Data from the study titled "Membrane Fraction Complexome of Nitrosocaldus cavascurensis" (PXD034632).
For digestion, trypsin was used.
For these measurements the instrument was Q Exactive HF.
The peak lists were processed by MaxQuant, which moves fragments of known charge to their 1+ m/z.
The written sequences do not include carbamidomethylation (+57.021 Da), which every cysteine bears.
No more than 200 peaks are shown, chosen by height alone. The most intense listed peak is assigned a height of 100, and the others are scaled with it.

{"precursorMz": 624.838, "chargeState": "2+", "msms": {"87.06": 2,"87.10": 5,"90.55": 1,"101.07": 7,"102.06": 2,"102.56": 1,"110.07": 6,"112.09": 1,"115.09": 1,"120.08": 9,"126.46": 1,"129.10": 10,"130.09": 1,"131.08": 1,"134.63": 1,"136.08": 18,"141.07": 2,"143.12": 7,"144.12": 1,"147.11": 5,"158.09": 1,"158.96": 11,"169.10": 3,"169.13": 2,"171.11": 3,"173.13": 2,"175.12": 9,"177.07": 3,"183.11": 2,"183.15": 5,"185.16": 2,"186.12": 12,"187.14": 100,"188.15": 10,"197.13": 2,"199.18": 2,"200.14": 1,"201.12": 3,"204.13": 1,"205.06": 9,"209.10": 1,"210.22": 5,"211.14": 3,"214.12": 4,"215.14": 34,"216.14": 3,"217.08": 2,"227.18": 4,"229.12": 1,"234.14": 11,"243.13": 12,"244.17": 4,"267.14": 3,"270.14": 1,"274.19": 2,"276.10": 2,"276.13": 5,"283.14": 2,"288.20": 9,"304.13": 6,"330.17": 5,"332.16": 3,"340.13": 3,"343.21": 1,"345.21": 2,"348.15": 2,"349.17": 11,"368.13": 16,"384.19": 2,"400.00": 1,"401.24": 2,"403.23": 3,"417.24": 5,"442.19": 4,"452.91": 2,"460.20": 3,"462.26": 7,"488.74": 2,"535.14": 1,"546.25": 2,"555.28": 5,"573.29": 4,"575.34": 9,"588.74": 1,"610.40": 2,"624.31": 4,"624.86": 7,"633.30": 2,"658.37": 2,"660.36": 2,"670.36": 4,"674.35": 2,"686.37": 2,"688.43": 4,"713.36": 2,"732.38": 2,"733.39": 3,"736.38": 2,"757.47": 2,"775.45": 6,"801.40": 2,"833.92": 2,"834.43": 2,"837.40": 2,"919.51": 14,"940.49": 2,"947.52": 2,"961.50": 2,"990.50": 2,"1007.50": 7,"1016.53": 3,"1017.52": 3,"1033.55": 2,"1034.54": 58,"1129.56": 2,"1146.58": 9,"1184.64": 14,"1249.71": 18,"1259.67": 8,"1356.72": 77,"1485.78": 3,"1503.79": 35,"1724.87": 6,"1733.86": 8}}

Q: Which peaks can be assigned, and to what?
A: 147.11 is y1 +K | 234.14 is y2 +S | 349.17 is y3 +D | 462.26 is y4 +I | 575.34 is y5 +L | 688.43 is y6 +I | 775.45 is y7 +S | 919.51 is y9 +GS | 1034.54 is y10 +D | 215.14 is b2 +TL | 330.17 is b3 +D | 129.10 is y1-H2O | 130.09 is y1-NH3 | 1016.53 is y10-H2O | 197.13 is b2-H2O | 187.14 is a2 | 401.24 is internal SSIL | 188.15 is a2 isotope | 216.14 is b2 isotope

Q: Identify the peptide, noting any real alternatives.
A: TLDGSSILIDSK
Reliability: 99%

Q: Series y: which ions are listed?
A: y1, y2, y3, y4, y5, y6, y7, y9 and y10.

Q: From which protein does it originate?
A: Blue (type 1) copper domain-containing protein (NCAV_0833, A0A2K5AQU3), residues 273 to 284.

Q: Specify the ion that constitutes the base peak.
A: Ion: a2. m/z: 187.14. Corresponds to the first 2 residues (TL), charge 1+, minus CO.